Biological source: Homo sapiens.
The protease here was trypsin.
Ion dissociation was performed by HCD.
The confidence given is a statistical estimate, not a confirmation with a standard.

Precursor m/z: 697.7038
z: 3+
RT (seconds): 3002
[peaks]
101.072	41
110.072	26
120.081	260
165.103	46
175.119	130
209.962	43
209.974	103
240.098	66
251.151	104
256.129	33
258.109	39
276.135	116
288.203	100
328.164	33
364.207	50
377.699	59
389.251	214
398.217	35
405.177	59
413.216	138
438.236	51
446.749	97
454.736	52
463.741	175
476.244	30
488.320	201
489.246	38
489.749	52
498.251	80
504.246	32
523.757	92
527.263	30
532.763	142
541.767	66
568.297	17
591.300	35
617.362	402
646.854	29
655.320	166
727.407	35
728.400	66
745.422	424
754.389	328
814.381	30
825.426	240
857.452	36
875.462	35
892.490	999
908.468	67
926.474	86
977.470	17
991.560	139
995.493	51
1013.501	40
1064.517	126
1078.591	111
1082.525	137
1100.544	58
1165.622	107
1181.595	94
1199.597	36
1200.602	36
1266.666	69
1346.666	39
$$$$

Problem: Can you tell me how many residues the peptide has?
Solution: 18 residues in total.

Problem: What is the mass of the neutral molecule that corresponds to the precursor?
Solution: Using (m/z − 1.00728) × 3, the mass is 2090.090 Da.

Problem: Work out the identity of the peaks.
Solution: 175.12 y1, 288.20 y2, 389.25 y3, 488.32 y4, 617.36 y5, 745.42 y6, 892.49 y7, 446.75 y7 2+, 991.56 y8, 1078.59 y9, 1165.62 y10, 1266.67 y11, 251.15 b2, 398.22 b3, 527.26 b4, 655.32 b5, 328.16 b5 2+, 754.39 b6, 377.70 b6 2+, 825.43 b7, 413.22 b7 2+, 926.47 b8, 463.74 b8 2+, 1013.50 b9, 1100.54 b10, 1199.60 b11, 1346.67 b12, 727.41 y6-H2O, 728.40 y6-NH3, 364.21 y6-H2O 2+, 875.46 y7-NH3, 438.24 y7-NH3 2+, 908.47 b8-H2O, 454.74 b8-H2O 2+, 995.49 b9-H2O, 498.25 b9-H2O 2+, 1082.53 b10-H2O, 541.77 b10-H2O 2+, 1181.60 b11-H2O, 591.30 b11-H2O 2+, 240.10 int EQ-H2O, 258.11 int EQ, 276.14 int FQ, 405.18 int FEQ, 504.25 int FEQV, 101.07 Q immonium, 110.07 H immonium, 120.08 F immonium, 1200.60 b11 isotope

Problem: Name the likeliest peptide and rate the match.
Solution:
1. LHFEQVATSSVFQEVTLR (0.99)

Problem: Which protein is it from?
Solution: Alpha/beta-tubulin-N-acetyltransferase 9 (NAT9, Q9BTE0), residues 159 to 176.

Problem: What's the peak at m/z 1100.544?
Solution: m/z 1100.544 is identified as b10, representing the first 10 residues (LHFEQVATSS), charge 1+.